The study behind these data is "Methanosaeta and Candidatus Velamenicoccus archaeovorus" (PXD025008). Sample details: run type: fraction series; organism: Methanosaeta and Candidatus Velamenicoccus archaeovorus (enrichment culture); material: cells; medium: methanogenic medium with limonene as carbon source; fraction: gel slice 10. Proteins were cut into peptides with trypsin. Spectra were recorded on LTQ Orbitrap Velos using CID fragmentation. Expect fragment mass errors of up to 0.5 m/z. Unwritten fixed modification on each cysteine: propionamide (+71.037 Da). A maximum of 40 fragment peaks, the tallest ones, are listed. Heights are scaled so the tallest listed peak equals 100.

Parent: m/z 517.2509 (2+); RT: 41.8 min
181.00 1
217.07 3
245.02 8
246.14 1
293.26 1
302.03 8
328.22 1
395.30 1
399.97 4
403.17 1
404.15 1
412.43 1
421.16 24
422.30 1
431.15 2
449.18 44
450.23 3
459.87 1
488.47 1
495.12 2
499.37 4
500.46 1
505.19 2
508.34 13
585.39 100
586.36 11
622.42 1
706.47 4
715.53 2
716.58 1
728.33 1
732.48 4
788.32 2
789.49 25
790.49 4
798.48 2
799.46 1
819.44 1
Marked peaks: 585.39 (y5), 732.48 (y6 +F), 789.49 (y7 +G), 245.02 (b2 +DE), 302.03 (b3 +G), 449.18 (b4 +F), 788.32 (b7 +PEI), 431.15 (b4-H2O), 217.07 (a2), 421.16 (a4), 508.34 (p-H2O²⁺), 450.23 (b4 isotope), 586.36 (y5 isotope), 790.49 (y7 isotope)
Matches:
- DEGFPEIAR 0.99
Theoretical neutral mass: 1032.4876 Da; Cleavages seen: 4 of 8; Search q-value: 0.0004